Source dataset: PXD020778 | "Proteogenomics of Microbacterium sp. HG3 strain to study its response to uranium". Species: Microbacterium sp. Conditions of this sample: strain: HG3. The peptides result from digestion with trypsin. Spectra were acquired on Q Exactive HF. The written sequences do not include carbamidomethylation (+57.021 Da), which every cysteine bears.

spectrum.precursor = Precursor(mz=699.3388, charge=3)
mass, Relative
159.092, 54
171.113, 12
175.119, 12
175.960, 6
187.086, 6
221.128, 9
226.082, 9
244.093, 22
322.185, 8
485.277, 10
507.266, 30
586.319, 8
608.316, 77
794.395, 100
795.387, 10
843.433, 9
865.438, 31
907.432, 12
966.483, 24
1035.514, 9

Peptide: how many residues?
18 amino acid residues.

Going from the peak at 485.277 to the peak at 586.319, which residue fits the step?
The spacing of 101.042 matches threonine (T), whose residue mass is 101.048.

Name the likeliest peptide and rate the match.
DQKLTVENSDTAWTNAFR (confidence 99%)

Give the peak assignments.
| m/z | ion |
|---|---|
| 159.092 | immonium W |
| 175.119 | y1 |
| 226.082 | b2-H2O |
| 244.093 | b2 |
| 322.185 | y2 |
| 485.277 | b4 |
| 507.266 | y4 |
| 586.319 | b5 |
| 608.316 | y5 |
| 794.395 | y6 |
| 795.387 | b14++ |
| 865.438 | y7 |
| 966.483 | y8 |